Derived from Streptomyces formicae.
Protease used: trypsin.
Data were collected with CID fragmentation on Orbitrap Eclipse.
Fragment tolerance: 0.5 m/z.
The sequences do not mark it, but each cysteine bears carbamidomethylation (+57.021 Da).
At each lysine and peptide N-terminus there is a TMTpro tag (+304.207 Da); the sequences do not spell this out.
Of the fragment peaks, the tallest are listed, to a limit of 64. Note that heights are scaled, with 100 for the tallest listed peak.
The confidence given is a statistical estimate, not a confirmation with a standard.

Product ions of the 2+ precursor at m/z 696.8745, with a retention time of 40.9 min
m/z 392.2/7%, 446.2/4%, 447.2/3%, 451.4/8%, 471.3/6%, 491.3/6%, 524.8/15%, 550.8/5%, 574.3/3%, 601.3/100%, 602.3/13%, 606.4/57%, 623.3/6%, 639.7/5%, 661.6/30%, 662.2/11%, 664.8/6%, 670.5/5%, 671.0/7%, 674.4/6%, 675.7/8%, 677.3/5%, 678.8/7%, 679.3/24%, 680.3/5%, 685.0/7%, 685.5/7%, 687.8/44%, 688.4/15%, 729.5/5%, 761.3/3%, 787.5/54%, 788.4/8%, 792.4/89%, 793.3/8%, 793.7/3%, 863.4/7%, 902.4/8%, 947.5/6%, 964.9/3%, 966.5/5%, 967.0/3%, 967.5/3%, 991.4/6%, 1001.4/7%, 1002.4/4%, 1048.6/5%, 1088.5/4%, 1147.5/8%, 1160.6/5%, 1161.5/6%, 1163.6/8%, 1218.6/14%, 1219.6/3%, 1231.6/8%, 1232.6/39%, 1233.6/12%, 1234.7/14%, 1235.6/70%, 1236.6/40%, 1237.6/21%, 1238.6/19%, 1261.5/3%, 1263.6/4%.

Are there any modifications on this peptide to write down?
No, nothing to report.

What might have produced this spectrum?
SVDADAQGVAR, confident

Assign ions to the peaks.
601.3 y6
792.4 b5
606.4 b3
787.5 y8
687.8 precursor-18^2
1218.6 b10
602.3 y6+i
793.3 b5+i
902.4 y9
788.4 y8+i
1147.5 b9
1001.4 y10
392.2 b1
863.4 b6
991.4 b7
491.3 b2
1048.6 b8
677.3 b4
1002.4 y10+i
1219.6 b10+i